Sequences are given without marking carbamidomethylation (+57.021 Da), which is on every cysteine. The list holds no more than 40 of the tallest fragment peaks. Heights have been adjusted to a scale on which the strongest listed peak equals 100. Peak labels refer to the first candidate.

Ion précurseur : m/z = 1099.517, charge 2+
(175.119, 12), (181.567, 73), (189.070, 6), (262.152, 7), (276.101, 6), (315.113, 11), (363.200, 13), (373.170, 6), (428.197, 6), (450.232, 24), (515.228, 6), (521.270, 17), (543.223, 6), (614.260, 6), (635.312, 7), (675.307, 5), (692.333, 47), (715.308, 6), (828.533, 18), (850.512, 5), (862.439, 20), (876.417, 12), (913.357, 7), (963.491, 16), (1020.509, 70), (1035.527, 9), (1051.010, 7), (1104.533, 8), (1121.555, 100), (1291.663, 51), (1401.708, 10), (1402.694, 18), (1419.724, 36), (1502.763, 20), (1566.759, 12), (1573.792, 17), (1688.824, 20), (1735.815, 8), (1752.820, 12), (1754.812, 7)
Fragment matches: [(175.12, "y1 +R"), (262.15, "y2 +S"), (363.20, "y3 +T"), (450.23, "y4 +S"), (521.27, "y5 +A"), (635.31, "y6 +N"), (692.33, "y7 +G"), (862.44, "y8 +K[Acetyl]"), (963.49, "y9 +T"), (1020.51, "y10 +G"), (1121.56, "y11 +T"), (1291.66, "y12 +K[Acetyl]"), (1419.72, "y13 +Q"), (1566.76, "y14 +M[Oxidation]"), (1752.82, "y16 +DA"), (189.07, "b2 +GM"), (675.31, "y7-NH3"), (1104.53, "y11-NH3"), (1401.71, "y13-H2O"), (1402.69, "y13-NH3"), (1502.76, "y14-CH4SO"), (1573.79, "y15-CH4SO"), (1688.82, "y16-CH4SO"), (315.11, "b4-H2O"), (428.20, "b5-H2O"), (543.22, "b6-H2O"), (614.26, "b7-H2O"), (715.31, "b8-CH4SO"), (276.10, "int M[Oxidation]Q"), (373.17, "int GSID")]
Leading candidate: GMGSIDAM[Oxidation]QK[Acetyl]TGTK[Acetyl]GNASTSR (probable)
Mods: oxidation on M8, acetylation on K10 and acetylation on K14; Elemental formula: C86H148N28O35S2; Calculated mass: 2197.0103 Da; Share of listed intensity explained: 80%; Cleavages seen: 16 of 20; Precursor neutral mass: 2197.019 Da; Order not fixed by the main ion series: G1-M2, G3-I5, D6-A7

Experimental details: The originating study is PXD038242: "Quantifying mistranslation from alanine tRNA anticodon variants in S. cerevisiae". The sample under study is from Saccharomyces cerevisiae. Recorded for this sample: material: cells; medium: medium lacking leucine and uracil. The sample was digested using trypsin. MS2 spectra: HCD, acquired on Orbitrap Eclipse.